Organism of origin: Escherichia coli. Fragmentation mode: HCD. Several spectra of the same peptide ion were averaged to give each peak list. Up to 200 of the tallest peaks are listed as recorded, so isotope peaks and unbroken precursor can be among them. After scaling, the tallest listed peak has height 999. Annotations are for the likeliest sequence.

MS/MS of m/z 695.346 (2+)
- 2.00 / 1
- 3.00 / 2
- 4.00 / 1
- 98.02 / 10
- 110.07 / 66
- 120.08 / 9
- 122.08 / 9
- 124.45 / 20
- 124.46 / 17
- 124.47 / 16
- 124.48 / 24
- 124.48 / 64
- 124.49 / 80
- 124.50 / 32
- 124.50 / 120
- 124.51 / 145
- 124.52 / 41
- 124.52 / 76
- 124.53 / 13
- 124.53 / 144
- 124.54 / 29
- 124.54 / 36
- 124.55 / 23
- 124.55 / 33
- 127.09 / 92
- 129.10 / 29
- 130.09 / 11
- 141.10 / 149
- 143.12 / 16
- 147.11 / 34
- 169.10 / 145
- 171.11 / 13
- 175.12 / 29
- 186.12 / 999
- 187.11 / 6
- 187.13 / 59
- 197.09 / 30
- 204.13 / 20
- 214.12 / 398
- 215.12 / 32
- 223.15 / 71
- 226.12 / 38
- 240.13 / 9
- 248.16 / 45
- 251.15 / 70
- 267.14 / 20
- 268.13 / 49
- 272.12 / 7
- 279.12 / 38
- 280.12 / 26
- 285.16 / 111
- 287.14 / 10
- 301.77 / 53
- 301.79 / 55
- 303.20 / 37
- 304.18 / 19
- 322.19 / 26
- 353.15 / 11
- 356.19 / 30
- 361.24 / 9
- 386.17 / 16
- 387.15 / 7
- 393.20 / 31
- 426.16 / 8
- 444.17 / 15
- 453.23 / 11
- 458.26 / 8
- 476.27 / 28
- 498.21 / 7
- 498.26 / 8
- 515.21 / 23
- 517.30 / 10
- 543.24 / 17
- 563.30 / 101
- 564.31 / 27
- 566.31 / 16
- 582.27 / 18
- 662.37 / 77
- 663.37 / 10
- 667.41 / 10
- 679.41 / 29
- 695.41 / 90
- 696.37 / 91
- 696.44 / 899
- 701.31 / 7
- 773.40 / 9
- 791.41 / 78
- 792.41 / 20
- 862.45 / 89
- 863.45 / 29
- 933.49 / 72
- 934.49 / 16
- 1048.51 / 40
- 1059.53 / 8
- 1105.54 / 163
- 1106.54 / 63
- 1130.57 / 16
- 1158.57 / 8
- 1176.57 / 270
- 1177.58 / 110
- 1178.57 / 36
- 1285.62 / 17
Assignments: 186.12: a2, 214.12: b2, 1176.57: y12, 1105.54: y11, 169.10: internal VS-H2O, 285.16: b3, 1177.58: y12 isotope, 563.30: y5, 862.45: y8, 791.41: y7, 662.37: y6, 933.49: y9, 1106.54: y11 isotope, 187.13: a2 isotope, 268.13: b3-NH3, 248.16: y2, 1048.51: y10, 1178.57: y12 2nd isotope, 147.11: y1, 215.12: b2 isotope, 197.09: b2-NH3, 863.45: y8 isotope, 129.10: y1-H2O, 476.27: y4, 564.31: y5 isotope, 792.41: y7 isotope, 267.14: b3-H2O, 934.49: y9 isotope, 143.12: internal VA-CO, 171.11: internal VA, 130.09: y1-NH3, 663.37: y6 isotope, 773.40: y7-H2O, 361.24: y3, 458.26: y4-H2O, 1158.57: y12-H2O, 272.12: internal AAE, 387.15: internal DAAE, 187.11: internal VS
Putative IDs:
1. NVAGDAAEVSS(fo)ITK, probability 90%
2. NVAGDAAEVS(fo)SITK, probability 5%
Calculated monoisotopic mass: 1388.6783 Da
Matched intensity: 51%
Bond coverage: 12 of 13
Order taken from the database: N1-V2